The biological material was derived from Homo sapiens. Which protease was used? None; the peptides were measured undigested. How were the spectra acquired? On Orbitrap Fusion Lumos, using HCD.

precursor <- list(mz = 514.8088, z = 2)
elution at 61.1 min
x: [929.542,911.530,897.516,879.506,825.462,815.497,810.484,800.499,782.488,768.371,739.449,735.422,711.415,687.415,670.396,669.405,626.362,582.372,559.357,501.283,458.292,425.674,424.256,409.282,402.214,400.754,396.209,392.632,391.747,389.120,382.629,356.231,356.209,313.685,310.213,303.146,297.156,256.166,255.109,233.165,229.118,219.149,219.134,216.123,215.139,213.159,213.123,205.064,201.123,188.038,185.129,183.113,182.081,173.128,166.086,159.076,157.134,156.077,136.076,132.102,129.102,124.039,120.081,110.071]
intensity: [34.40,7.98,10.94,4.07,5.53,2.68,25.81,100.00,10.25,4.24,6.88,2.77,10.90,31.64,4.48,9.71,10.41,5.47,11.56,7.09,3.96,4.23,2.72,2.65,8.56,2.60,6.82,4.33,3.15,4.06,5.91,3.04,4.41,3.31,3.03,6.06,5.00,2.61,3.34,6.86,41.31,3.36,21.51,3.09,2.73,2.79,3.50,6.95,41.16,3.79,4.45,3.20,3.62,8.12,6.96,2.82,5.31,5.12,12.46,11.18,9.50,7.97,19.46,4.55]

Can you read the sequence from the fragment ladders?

A neutral mass of 1027.603 Da follows from the precursor at m/z 514.8088 with charge 2+.

y-ion ladder, read starting at the C-terminus, from H2O plus a proton (19.018):
y1 132.102: +113.084 = L/I
y2 219.134: +87.032 = S
y ion 559.357: +340.223 = residues left unassigned
y ion 687.415: +128.058 = Q
y ion 800.499: +113.084 = L/I
y ion 929.542: +129.043 = E
From the last y ion to the intact peptide (MH+): 99.07 = V

Start at 1.007 (a proton) and follow the b series from the N-terminus:
b2 229.118: +228.111 = possibly D + L/I, or E + V, or M + P (order not shown)
b ion 626.362: +397.244 = residues left unassigned
b ion 739.449: +113.087 = L/I
b ion 810.484: +71.035 = A
b ion 897.516: +87.032 = S
Remaining mass between the last b ion and MH+ - H2O: 113.08 = L/I

Across the two ladders, b 626.362 to the complement of y 559.357: 156.10 = R

Matched to VELQRIASI, 1027.603 Da calc. The masses do not tell L from I, so that choice is not read from the ladders.

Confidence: confident
Annotation:
y1: 132.102
y2: 219.134
y5: 559.357
y6: 687.415
y7: 800.499
y7(2+): 400.754
y8: 929.542
b2: 229.118
b5: 626.362
b5(2+): 313.685
b6: 739.449
b7: 810.484
b8: 897.516
y6-H2O: 669.405
y7-H2O: 782.488
y7-H2O(2+): 391.747
y8-H2O: 911.530
b8-H2O: 879.506
a2: 201.123
int. IA-CO: 157.134
int. AS: 159.076
int. IA: 185.129